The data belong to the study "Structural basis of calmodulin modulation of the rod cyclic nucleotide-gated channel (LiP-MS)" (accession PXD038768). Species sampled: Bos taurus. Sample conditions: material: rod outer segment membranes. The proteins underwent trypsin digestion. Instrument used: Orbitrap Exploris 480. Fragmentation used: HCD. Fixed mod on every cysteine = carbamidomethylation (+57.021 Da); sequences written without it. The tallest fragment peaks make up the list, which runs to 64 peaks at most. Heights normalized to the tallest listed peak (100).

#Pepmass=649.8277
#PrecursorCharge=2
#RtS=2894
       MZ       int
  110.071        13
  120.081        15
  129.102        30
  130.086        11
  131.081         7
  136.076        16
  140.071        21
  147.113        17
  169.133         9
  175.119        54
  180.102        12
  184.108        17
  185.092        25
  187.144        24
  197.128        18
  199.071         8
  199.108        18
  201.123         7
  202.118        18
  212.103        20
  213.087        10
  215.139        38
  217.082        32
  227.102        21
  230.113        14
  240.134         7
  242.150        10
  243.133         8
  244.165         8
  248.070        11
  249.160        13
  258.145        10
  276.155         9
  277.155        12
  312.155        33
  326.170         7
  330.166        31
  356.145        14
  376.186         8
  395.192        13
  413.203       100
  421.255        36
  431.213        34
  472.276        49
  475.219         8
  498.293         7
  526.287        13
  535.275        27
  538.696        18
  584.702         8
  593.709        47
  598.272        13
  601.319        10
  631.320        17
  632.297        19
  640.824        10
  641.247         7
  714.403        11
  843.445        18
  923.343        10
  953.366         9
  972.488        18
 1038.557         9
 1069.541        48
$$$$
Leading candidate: QTPEELEPVEK
ID confidence: 99%
Mods: none | Formula: C56H91N13O22 | Monoisotopic mass: 1297.6402 Da | Mass error: +0.5 ppm | Explained intensity: 30% | Backbone bonds with an ion: 8 of 10 | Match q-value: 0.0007 | Precursor neutral mass: 1297.641 Da | Peptide ends: one end was not made by the enzyme | Stretches of unproven order: Q1-T2, P8-V9
What each peak is: 129.102 -> y1-18, 130.086 -> y1-17, 147.113 -> y1, 202.118 -> a2, 212.103 -> b2-18, 213.087 -> b2-17, 230.113 -> b2, 258.145 -> y2-18, 276.155 -> y2, 326.170 -> int(EPV), 356.145 -> int(PEE), 472.276 -> y4, 535.275 -> y9^2, 598.272 -> int(PEELE), 601.319 -> y5, 640.824 -> parent-18^2, 714.403 -> y6, 843.445 -> y7, 972.488 -> y8, 1069.541 -> y9